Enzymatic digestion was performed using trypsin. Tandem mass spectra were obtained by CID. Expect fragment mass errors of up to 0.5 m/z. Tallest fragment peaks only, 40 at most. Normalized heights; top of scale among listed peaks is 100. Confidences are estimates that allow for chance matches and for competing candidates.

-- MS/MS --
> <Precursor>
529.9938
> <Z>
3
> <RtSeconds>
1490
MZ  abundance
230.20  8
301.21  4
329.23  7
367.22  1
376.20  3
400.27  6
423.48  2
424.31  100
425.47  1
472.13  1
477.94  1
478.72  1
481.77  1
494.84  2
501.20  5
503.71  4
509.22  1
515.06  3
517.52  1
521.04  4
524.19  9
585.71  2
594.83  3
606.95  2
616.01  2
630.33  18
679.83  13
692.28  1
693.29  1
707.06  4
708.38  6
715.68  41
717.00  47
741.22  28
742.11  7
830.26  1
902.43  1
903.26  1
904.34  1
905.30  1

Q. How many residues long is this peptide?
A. Number of residues: 8.

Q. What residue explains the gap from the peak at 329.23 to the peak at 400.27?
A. Between the peaks lies a gap of 71.04, matching alanine (A), for which the residue mass is 71.04.

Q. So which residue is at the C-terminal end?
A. The residue is lysine (K).

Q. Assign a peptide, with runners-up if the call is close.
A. {"(+229.16)-VAEPDNK(+229.16)K(+229.16)": 0.99}

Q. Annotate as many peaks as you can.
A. 301.21 a1+, 329.23 b1+, 376.20 y1+, 400.27 b2+, 424.31 y3++, 501.20 a3+, 524.19 p-H2O+++, 594.83 y6++, 606.95 b7++, 630.33 y7++, 715.68 y2-H2O+, 741.22 b5+, 742.11 b5+ 13C

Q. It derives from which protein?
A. DNA topoisomerase 1 (Top1, Q04750), residues 187 to 194.

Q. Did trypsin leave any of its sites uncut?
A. 1, namely after K7.